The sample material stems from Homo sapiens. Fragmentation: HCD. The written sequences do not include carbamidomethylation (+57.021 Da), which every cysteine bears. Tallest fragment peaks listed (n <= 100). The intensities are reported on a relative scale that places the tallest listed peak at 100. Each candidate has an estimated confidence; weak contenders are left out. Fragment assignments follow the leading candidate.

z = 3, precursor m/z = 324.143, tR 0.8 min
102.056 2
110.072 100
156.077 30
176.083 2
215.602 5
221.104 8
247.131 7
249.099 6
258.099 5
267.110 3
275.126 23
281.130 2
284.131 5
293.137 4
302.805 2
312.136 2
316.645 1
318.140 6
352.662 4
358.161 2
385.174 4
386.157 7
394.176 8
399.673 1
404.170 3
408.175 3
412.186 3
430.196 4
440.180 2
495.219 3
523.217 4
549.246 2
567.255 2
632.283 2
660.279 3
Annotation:
| m/z | ion |
|---|---|
| 156.077 | y1 +H |
| 293.137 | y2 +H |
| 430.196 | y3 +H |
| 215.602 | y3++ |
| 567.255 | y4 +H |
| 284.131 | y4++ |
| 352.662 | y5++ +H |
| 267.110 | b2 +HE |
| 404.170 | b3 +H |
| 408.175 | b6++ +HHH |
| 275.126 | y2-H2O |
| 412.186 | y3-H2O |
| 549.246 | y4-H2O |
| 249.099 | b2-H2O |
| 386.157 | b3-H2O |
| 523.217 | b4-H2O |
| 660.279 | b5-H2O |
| 318.140 | precursor-H2O+++ |
| 102.056 | Imm-E |
| 110.072 | Imm-H |
Suggested sequence: HEHHHHH (0.99)
Matched intensity: 81%
Backbone bonds with an ion: 5 of 6
Measured neutral mass: 969.407 Da